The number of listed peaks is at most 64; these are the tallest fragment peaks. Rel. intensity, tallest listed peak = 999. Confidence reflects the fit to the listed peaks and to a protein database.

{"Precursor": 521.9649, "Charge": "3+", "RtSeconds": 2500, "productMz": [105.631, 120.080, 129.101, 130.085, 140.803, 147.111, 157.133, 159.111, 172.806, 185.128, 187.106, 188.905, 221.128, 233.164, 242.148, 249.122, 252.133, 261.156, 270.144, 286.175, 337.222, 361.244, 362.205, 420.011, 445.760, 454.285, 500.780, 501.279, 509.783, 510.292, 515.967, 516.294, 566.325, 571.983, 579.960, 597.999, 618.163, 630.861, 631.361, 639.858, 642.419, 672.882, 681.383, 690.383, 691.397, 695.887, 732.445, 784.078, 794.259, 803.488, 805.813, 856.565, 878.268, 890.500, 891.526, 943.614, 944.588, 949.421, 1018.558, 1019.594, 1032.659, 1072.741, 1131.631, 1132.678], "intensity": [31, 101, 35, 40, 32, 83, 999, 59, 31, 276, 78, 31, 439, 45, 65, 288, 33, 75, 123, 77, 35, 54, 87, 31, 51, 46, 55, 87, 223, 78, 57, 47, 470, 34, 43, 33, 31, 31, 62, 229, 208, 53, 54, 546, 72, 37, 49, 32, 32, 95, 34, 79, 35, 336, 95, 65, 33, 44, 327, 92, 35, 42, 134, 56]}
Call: AITFLQSATRLTGGK, firm, 99%
Modified residues: none
Formula: C69H118N20O21
Calculated monoisotopic mass: 1562.8780 Da
Species: Homo sapiens
Fragment assignments:
- Imm-F, 120.080
- y1-18, 129.101
- y1-17, 130.085
- y1, 147.111
- a2, 157.133
- b2, 185.128
- y2-17, 187.106
- internal TF-28, 221.128
- internal LQ, 242.148
- internal TF, 249.122
- y3, 261.156
- b3, 286.175
- y4, 362.205
- y9(2+), 445.760
- y10-18(2+), 500.780
- y10(2+), 509.783
- precursor-18(3+), 515.967
- precursor-17(3+), 516.294
- y11(2+), 566.325
- y12-18(2+), 630.861
- y12(2+), 639.858
- y13-18(2+), 681.383
- y13(2+), 690.383
- y9, 890.500
- y10, 1018.558
- y11, 1131.631

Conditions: Sample from Homo sapiens. Proteolysis was carried out with trypsin. Fragmentation method: HCD.